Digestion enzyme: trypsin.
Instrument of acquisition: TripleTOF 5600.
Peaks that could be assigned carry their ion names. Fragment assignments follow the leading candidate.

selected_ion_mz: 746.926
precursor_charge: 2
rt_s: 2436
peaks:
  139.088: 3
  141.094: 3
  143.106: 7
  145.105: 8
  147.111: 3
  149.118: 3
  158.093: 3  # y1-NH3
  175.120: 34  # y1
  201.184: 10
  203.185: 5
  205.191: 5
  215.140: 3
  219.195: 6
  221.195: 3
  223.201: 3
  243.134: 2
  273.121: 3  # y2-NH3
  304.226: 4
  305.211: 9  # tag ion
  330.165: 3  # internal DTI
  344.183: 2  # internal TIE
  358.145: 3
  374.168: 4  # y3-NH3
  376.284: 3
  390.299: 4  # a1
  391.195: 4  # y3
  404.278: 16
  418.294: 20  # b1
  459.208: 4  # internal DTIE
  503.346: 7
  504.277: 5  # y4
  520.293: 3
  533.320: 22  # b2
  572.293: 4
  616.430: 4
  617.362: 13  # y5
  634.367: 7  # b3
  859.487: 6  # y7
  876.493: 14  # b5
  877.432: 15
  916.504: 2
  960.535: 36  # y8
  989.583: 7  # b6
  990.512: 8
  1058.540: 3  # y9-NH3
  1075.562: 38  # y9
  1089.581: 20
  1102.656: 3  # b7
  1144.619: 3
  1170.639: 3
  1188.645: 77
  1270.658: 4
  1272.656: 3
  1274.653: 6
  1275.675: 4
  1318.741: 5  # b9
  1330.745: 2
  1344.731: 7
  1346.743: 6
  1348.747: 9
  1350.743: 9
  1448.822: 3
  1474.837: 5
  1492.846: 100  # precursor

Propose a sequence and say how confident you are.
(itraq8)-IDTIEIITDR (prob. 0.99)

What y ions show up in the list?
y1, y3, y4, y5, y7, y8 and y9.

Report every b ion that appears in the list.
b1, b2, b3, b5, b6, b7 and b9.